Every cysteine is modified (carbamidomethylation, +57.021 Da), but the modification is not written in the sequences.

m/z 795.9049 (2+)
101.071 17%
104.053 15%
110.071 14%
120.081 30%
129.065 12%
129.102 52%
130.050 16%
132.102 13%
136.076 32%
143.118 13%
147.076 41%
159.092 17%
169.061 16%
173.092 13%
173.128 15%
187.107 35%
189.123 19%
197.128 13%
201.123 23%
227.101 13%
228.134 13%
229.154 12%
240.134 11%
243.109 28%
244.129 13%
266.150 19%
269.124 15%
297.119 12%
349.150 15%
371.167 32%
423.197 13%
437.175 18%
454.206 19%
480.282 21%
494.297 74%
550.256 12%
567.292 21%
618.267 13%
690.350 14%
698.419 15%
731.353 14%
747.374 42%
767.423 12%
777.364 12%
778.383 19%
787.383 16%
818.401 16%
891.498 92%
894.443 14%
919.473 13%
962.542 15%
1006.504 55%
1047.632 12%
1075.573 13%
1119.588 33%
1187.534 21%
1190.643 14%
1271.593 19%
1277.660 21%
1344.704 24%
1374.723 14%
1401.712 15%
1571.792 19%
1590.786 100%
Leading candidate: GQGAGTLSTDKGESLGI
Estimated confidence: high
Molecular formula: C65H111N19O27 | Error: +3.5 ppm | Explained intensity: 30% | Protein match: Cysteine and glycine-rich protein 1 (Csrp1, P97315) | Position in protein: 74-90 | Precursor neutral mass: 1589.795 Da | Order taken from the database: G1-G3, T9-L15
Fragment matches:
101.071 17% imm Q
104.053 15% unassigned
110.071 14% unassigned
120.081 30% unassigned
129.065 12% unassigned
129.102 52% unassigned
130.050 16% unassigned
132.102 13% y1
136.076 32% unassigned
143.118 13% unassigned
147.076 41% unassigned
159.092 17% unassigned
169.061 16% b2-NH3
173.092 13% unassigned
173.128 15% unassigned
187.107 35% unassigned
189.123 19% y2
197.128 13% unassigned
201.123 23% unassigned
227.101 13% unassigned
228.134 13% unassigned
229.154 12% unassigned
240.134 11% unassigned
243.109 28% b3
244.129 13% unassigned
266.150 19% unassigned
269.124 15% unassigned
297.119 12% b4-NH3
349.150 15% unassigned
371.167 32% b5
423.197 13% unassigned
437.175 18% unassigned
454.206 19% b6-H2O
480.282 21% unassigned
494.297 74% unassigned
550.256 12% unassigned
567.292 21% b7-H2O
618.267 13% unassigned
690.350 14% unassigned
698.419 15% unassigned
731.353 14% unassigned
747.374 42% unassigned
767.423 12% unassigned
777.364 12% unassigned
778.383 19% unassigned
787.383 16% p-NH3^2
818.401 16% unassigned
891.498 92% unassigned
894.443 14% unassigned
919.473 13% y9
962.542 15% unassigned
1006.504 55% y10
1047.632 12% unassigned
1075.573 13% unassigned
1119.588 33% y11
1187.534 21% unassigned
1190.643 14% unassigned
1271.593 19% b14-H2O
1277.660 21% y13
1344.704 24% unassigned
1374.723 14% unassigned
1401.712 15% unassigned
1571.792 19% unassigned
1590.786 100% p

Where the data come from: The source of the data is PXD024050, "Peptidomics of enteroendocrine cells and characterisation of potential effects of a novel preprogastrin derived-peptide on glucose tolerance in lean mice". Sample origin: Mus musculus. Protease: none. Spectrometer: Q Exactive.